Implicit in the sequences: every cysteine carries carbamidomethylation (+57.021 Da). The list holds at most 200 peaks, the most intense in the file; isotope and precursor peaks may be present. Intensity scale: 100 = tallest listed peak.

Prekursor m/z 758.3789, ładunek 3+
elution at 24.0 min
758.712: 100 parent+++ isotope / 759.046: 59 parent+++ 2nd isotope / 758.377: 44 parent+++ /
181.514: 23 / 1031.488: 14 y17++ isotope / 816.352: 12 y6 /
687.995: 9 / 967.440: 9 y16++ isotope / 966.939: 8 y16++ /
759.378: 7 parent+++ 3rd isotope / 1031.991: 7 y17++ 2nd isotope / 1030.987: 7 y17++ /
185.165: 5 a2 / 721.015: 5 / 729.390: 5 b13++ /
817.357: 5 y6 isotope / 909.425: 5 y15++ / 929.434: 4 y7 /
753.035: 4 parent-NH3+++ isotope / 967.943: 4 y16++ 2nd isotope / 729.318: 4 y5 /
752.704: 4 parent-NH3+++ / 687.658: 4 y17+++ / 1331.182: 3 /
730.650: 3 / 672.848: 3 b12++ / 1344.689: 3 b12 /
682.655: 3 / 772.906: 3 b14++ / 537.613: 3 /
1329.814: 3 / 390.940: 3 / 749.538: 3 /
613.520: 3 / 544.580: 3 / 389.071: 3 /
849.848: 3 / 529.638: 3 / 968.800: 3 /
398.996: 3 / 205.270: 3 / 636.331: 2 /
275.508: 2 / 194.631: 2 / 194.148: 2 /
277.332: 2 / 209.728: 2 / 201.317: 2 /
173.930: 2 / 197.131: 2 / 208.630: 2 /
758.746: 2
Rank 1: LVKDADRDLNGFLSYDEFR [high, 90%]
PTMs: none
Elemental formula: C101H153N27O33
Mass error: +1.1 ppm
Bond coverage: 6 of 18
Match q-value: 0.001
From protein: Dynein 18 kDa light chain, flagellar outer arm (Q39584)
Location: 137-155
Order not shown by the fragments: L1-V2, A5-F12, Y15-R19

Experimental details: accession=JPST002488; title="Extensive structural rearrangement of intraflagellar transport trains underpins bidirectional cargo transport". The sample comes from Chlamydomonas reinhardtii. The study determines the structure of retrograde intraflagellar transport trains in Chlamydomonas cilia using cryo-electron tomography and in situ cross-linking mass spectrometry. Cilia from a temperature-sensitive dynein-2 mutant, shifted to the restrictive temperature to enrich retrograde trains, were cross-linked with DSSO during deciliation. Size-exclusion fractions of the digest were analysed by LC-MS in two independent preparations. The sample: strain: CC-4422 (dhc1b-3, mt+); genotype: dhc1b-3 temperature-sensitive dynein-2 heavy chain mutant; material: cilia; treatment: 34 °C for 10 hours, in situ DSSO cross-linking; medium: Tris-acetate-phosphate (TAP); extract: DSSO cross-linked peptides, size exclusion chromatography fraction; fraction: SEC A3. Proteolysis was carried out with trypsin. Measurements were performed with Orbitrap Eclipse as the instrument.